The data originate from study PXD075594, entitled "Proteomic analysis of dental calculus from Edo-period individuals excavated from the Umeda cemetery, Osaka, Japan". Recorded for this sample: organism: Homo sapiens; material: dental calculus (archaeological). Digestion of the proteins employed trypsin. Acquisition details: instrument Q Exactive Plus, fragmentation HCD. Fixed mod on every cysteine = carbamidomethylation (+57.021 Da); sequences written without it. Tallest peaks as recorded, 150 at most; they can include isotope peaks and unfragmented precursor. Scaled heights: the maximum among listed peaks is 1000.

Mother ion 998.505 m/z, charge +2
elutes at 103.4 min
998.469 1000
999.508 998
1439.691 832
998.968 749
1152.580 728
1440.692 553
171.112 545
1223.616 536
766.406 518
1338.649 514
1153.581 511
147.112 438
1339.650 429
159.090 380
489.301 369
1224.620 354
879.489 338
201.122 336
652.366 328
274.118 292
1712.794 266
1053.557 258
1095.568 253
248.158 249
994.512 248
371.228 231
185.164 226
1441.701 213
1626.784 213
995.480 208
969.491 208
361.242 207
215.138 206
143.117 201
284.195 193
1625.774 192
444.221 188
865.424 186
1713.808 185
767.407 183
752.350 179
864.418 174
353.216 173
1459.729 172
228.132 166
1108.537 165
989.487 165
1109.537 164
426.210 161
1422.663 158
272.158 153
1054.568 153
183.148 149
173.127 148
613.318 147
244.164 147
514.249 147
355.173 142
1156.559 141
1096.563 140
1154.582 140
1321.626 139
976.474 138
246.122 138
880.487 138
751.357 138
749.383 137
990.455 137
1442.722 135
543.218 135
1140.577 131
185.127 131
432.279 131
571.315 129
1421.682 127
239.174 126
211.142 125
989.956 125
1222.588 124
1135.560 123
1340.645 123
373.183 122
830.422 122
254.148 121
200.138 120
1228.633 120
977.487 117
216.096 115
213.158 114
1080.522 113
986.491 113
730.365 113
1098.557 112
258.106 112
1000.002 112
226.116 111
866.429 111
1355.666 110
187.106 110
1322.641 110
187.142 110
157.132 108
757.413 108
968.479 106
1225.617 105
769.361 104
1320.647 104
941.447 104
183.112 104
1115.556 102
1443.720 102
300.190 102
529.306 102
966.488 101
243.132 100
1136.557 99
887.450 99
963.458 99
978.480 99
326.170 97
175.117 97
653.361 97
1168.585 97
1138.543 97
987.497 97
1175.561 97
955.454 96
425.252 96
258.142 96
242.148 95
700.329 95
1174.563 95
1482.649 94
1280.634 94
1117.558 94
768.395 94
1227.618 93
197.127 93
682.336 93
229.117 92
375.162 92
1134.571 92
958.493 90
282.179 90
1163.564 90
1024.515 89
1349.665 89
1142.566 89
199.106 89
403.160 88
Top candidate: VAISWTDAGTDINYGALTK
P(correct): 99%
Not ruled out: n/a
Molecular formula: C89H138N22O30 | Calculated monoisotopic mass: 1994.9949 Da | Cleavages seen: 17 of 18 | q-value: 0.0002 | Neutral mass: 1994.995 Da
Marked peaks: a(2) (143.117), y(1) (147.112), internal-AI-28 (157.132), W immonium (159.090), b(2) (171.112), internal-IS-28 (173.127), internal-IS-18 (183.112), internal-AI (185.127), internal-LT-28 (187.142), internal-LT-18 (197.127), internal-IN-28 (200.138), internal-IS (201.122), internal-LT (215.138), internal-IN (228.132), internal-DI (229.117), internal-GAL (242.148), internal-SW-28 (246.122), y(2) (248.158), internal-AIS-18 (254.148), internal-AIS (272.158), internal-SW (274.118), b(3) (284.195), b(4)-18 (353.216), y(3) (361.242), b(4) (371.228), internal-SWT (375.162), internal-WTD (403.160), y(4) (432.279), y(5) (489.301), y(6) (652.366), y(7)-17 (749.383), y(7) (766.406), y(7) isotope (767.407), y(8) (879.489), y(8) isotope (880.487), p-18(2+) (989.487), y(9) (994.512), y(10) (1095.568), y(10) isotope (1096.563), y(11)-18 (1134.571), y(11)-17 (1135.560), y(11)-17 isotope (1136.557), y(11) (1152.580), y(11) isotope (1153.581), y(11) 2nd isotope (1154.582), y(12) (1223.616), y(12) isotope (1224.620), y(12) 2nd isotope (1225.617), y(13)-18 (1320.647), y(13)-17 (1321.626), y(13)-17 isotope (1322.641), y(13) (1338.649), y(13) isotope (1339.650), y(13) 2nd isotope (1340.645), y(14)-18 (1421.682), y(14)-17 (1422.663), y(14) (1439.691), y(14) isotope (1440.692), y(14) 2nd isotope (1441.701), y(15) (1625.774), y(15) isotope (1626.784), y(16) (1712.794), y(16) isotope (1713.808)